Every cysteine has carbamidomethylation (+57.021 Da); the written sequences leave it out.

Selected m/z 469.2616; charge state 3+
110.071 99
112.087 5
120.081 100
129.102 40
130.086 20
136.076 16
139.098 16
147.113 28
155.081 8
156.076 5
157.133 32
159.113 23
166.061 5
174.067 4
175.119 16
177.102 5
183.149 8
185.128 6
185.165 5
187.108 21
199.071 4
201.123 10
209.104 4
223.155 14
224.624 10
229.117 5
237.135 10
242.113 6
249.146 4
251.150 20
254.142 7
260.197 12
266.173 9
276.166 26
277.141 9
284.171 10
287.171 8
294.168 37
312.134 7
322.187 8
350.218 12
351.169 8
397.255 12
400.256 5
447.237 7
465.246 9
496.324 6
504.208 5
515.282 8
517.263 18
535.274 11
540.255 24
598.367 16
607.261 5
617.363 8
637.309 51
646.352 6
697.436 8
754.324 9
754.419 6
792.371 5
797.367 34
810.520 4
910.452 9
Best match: RHPGSFDIVHIK
Estimated confidence: very strong, 99%
Modifications: none | Formula: C64H100N20O16 | Calculated monoisotopic mass: 1404.7626 Da | Error: +0.3 ppm | Matched intensity: 60% | Cleavages seen: 8 of 11 | Order not shown by the fragments: R1-H2, P3-G4, F6-D7
Peaks accounted for:
- Imm-F, 120.081
- Imm-H, 110.071
- y1-H2O, 129.102
- b2, 294.168
- b7, 797.367
- y1, 147.113
- b3-H2O^2, 187.108
- internal-HI, 251.150
- y1-NH3, 130.086
- b5-H2O, 517.263
- internal-HI-CO, 223.155
- internal-IVH, 350.218
- y3, 397.255
- y2, 260.197
- b5, 535.274
- b4^2, 224.624
- internal-DI-CO, 201.123
- internal-VH, 237.135
- internal-DIVH, 465.246
- b8, 910.452
- b2-NH3, 277.141
- a2, 266.173
- internal-PG, 155.081
- y4, 496.324
- internal-PGS, 242.113
- Imm-R-NH3, 112.087
- internal-DI, 229.117
- internal-PGSFD, 504.208

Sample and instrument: Species listed for the study: Spodoptera frugiperda and Trichoplusia ni. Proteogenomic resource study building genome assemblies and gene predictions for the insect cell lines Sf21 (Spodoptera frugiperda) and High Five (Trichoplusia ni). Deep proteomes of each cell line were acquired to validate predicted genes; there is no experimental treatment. Experimental condition: strain: Sf21; material: cells; extract: tryptic peptides, high pH reversed-phase prefractionated; method: MaxQuant Andromeda peak list, HCD FTMS. Peptides were generated by digestion with trypsin. Multiply charged fragments may be listed at their singly charged m/z, since the data were charge-deconvoluted.